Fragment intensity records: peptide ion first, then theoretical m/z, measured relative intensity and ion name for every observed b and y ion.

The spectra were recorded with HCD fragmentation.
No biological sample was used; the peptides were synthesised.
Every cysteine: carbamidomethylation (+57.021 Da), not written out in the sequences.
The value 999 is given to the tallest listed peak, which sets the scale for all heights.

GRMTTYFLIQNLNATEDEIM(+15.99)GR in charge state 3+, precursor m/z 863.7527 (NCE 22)
175.119 79 y1+
232.140 262 y2+
379.176 401 y3+
429.202 167 b7++
485.744 490 b8++
492.260 167 y4+
542.286 441 b9++
576.253 129 y10++
606.316 287 b10++
621.302 95 y5+
632.796 237 y11++
663.337 494 b11++
710.329 168 b6+
719.879 911 b12++
736.329 565 y6+
753.846 354 y13++
776.901 193 b13++
810.388 220 y14++
812.419 756 b14++
857.397 561 b7+
862.943 174 b15++
865.372 566 y7+
966.420 896 y8+
970.482 847 b8+
1037.457 657 y9+
1049.499 89 b18++
1083.566 730 b9+
1151.500 999 y10+
1179.559 108 b20++
1211.624 309 b10+
1264.584 308 y11+
1325.667 240 b11+
1378.627 261 y12+
1438.751 142 b12+
1506.685 174 y13+

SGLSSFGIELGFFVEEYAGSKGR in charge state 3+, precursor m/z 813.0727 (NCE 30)
175.119 82 y1+
232.140 177 y2+
258.145 999 b3+
288.167 26 y6++
345.177 210 b4+
360.235 79 y3+
369.698 40 y7++
432.209 51 b5+
434.220 32 y8++
498.741 63 y9++
504.289 335 y5+
548.275 84 y10++
575.326 303 y6+
579.277 50 b6+
621.809 142 y11++
695.344 114 y12++
723.854 477 y13++
738.389 322 y7+
780.396 512 y14++
844.918 199 y15++
867.432 302 y8+
878.425 44 b9+
996.474 540 y9+
1048.531 42 b11+
1090.537 72 y20++
1095.543 384 y10+
1195.599 49 b12+
1242.611 453 y11+
1389.680 130 y12+
1446.701 353 y13+
1559.785 128 y14+

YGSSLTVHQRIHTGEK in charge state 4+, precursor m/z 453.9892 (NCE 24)
147.113 96 y1+
221.092 93 b2+
369.200 37 y9+++
423.211 47 b8++
434.225 68 y4+
435.906 47 y11+++
473.600 73 y12+++
484.767 59 y8++
502.611 101 y13+++
531.622 417 y14+++
550.629 999 y15+++
553.297 129 y9++
571.283 47 y5+
602.831 77 y10++
653.355 204 y11++
709.897 110 y12++
753.413 112 y13++

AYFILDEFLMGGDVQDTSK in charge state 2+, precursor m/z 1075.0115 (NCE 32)
147.113 461 y1+
234.145 129 y2+
235.108 828 b2+
335.193 232 y3+
382.176 999 b3+
450.219 309 y4+
495.260 170 b4+
578.278 242 y5+
677.346 256 y6+
792.373 161 y7+
849.395 193 y8+
906.416 634 y9+
1037.457 382 y10+
1150.541 333 y11+
1297.609 209 y12+

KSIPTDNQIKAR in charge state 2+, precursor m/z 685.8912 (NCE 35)
175.119 41 y1+
216.134 58 b2+
329.218 191 b3+
374.251 32 y3+
473.259 33 y8++
521.786 300 y9++
578.328 82 y10++
642.346 37 b6+
729.437 117 y6+
844.464 54 y7+
945.511 87 y8+
1042.564 999 y9+
1155.648 32 y10+
1242.680 79 y11+

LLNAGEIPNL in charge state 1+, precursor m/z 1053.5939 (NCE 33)
227.175 265 b2+
246.145 147 y2+
341.218 404 b3+
343.198 999 y3+
412.255 204 b4+
456.282 307 y4+
469.277 99 b5+
598.320 628 b6+
711.404 102 b7+

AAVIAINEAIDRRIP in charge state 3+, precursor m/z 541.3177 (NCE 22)
116.071 3 y1+
143.081 116 b2+
242.150 288 b3+
271.182 6 y4++
328.696 1 y5++
355.234 81 b4+
385.238 5 y6++
420.756 6 y7++
426.271 46 b5+
485.277 6 y8++
539.355 8 b6+
542.299 77 y9++
598.841 289 y10++
634.359 999 y11++
690.902 852 y12++
740.436 295 y13++
775.954 23 y14++

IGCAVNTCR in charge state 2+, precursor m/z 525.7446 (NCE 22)
171.113 99 b2+
175.119 46 y1+
325.158 9 y5++
331.143 410 b3+
335.150 75 y2+
402.181 196 b4+
436.197 146 y3+
440.692 999 y7++
469.203 245 y8++
501.249 239 b5+
550.240 685 y4+
615.292 54 b6+
649.309 559 y5+
716.340 22 b7+
720.346 550 y6+
876.370 15 b8+
880.376 164 y7+
937.398 401 y8+

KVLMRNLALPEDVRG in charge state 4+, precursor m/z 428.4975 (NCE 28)
223.622 20 y4++
232.140 27 y2+
331.209 571 y3+
336.669 999 y6++
341.255 17 b3+
371.723 58 b6++
428.265 484 b7++
446.236 574 y4+
463.784 882 b8++
520.326 771 b9++
542.293 31 y10++
575.278 349 y5+
672.331 564 y6+
926.560 101 b8+

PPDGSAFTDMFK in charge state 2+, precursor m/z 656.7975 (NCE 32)
147.113 478 y1+
195.113 53 b2+
294.181 503 y2+
310.140 146 b3+
367.161 68 b4+
425.222 375 y3+
454.193 76 b5+
525.230 108 b6+
540.249 88 y4+
608.271 960 y11++
641.296 210 y5+
672.299 112 b7+
773.346 130 b8+
788.365 167 y6+
859.402 147 y7+
888.373 999 b9+
946.434 61 y8+
1003.455 396 y9+
1019.414 292 b10+
1118.482 468 y10+
1166.482 86 b11+
1215.535 522 y11+

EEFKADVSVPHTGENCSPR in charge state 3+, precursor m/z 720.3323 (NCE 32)
175.119 95 y1+
259.092 226 b2+
519.234 39 y4+
529.228 195 y9++
577.754 688 y10++
627.288 55 y11++
633.277 120 y5+
670.828 36 b12++
720.338 999 y13++
762.320 58 y6+
777.852 113 y14++
813.370 154 y15++
819.341 407 y7+
877.418 65 y16++
906.420 43 b8+
920.389 778 y8+
950.952 42 y17++
1005.489 84 b9+
1057.448 196 y9+
1154.501 767 y10+
1340.601 54 y12+